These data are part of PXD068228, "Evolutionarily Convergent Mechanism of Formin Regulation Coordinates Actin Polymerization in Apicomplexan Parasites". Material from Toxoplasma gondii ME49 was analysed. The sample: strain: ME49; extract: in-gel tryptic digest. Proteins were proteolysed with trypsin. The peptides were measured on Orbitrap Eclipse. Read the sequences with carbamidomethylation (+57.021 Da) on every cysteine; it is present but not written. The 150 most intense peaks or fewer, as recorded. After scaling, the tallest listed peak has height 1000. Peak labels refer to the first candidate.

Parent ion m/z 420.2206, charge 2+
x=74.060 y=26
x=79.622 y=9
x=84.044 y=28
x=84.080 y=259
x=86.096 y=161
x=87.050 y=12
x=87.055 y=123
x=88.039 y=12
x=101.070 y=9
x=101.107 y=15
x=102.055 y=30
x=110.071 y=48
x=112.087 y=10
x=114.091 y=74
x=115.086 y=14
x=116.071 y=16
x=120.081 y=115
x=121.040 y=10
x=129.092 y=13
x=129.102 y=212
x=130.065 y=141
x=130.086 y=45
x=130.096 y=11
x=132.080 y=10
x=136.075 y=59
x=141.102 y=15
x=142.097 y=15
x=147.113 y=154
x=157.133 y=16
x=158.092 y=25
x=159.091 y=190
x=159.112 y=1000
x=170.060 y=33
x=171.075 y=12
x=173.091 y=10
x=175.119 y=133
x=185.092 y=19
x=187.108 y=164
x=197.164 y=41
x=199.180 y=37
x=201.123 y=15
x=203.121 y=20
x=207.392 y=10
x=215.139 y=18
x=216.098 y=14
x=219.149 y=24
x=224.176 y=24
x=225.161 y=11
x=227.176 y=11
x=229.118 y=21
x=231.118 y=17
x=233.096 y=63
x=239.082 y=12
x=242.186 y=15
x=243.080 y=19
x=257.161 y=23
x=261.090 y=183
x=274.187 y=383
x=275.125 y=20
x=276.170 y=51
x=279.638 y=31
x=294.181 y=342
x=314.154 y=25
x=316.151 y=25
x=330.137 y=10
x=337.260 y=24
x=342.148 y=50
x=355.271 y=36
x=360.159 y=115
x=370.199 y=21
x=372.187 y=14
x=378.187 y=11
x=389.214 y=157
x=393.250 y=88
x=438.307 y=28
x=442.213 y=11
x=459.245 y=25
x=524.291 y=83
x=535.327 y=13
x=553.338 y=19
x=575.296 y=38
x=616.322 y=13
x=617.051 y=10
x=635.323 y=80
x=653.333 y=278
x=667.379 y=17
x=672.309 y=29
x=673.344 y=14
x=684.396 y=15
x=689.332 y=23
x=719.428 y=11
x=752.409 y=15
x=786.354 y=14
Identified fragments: 147.113 = y1 +K | 294.181 = y2 +F | 393.250 = y3 +V | 524.291 = y4 +M | 653.333 = y5 +E | 187.108 = b2 +SV | 316.151 = b3 +E | 129.102 = y1-18 | 130.086 = y1-17 | 276.170 = y2-18 | 635.323 = y5-18 | 159.112 = a2 | 201.123 = int VE-28 | 203.121 = int MV-28 | 229.118 = int VE | 231.118 = int MV | 233.096 = int EM-28 | 243.080 = int EM-18 | 261.090 = int EM | 342.148 = int VEM-18 | 360.159 = int VEM | 378.187 = int MVF | 84.044 = imm(E-18) | 84.080 = imm(K-17) | 101.107 = imm(K) | 102.055 = imm(E) | 120.081 = imm(F)
Interpretation: SVEMVFK [confident]
Precursor error: +0.9 ppm
Cleavages seen: 5 of 6
Protein's organism: Toxoplasma gondii
Measured neutral mass: 838.427 Da
Stretches of unproven order: S1-V2